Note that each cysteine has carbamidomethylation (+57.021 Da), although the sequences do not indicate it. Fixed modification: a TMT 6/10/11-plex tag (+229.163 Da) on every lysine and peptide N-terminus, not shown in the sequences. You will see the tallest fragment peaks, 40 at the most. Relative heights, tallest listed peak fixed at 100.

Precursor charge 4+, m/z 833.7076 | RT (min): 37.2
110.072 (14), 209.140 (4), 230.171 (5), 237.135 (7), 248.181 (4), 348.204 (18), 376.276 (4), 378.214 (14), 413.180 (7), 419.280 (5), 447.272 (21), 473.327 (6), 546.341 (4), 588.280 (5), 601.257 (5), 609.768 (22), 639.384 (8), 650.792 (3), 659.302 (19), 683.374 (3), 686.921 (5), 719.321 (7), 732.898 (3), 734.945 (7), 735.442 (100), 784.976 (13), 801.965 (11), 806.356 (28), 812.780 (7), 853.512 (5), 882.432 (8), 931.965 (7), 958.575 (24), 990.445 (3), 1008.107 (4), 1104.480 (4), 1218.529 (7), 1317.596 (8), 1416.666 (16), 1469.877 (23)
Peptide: ENDMSPSNNVVPIHVPPTTENKPK - confident
Mods: only the fixed ones
Chemical formula: C137[13C]12H242N35[15N]3O45S
Intensity explained: 77%
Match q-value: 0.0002
Organism: Rattus norvegicus
Precursor neutral mass: 3330.801 Da
Order not fixed by the main ion series: E1-D3, P6-S7, P12-I13, P17-K22
Peak assignments:
110.072,immonium H
209.140,HV-CO internal
230.171,whole tag
237.135,HV internal
348.204,PIH internal
376.276,y1
413.180,PSNN internal
447.272,VPIH internal
473.327,y2
588.280,b3
639.384,y13+++
686.921,y8++
719.321,b4
735.442,y9++
784.976,y10++
806.356,b5
853.512,y11++
882.432,b14++
931.965,b15++
958.575,y13++
990.445,b7
1008.107,y14++
1104.480,b8
1218.529,b9
1317.596,b10
1416.666,b11
1469.877,y9

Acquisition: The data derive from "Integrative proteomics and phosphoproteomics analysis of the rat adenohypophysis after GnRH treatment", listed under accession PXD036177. Sample species: Rattus norvegicus. The sample: material: adenohypophysis; multiplexed conditions: negative control and GnRH (gonadorelin) treated. Proteolysis: trypsin. Instrument used: Q Exactive HF. Fragmentation used: HCD.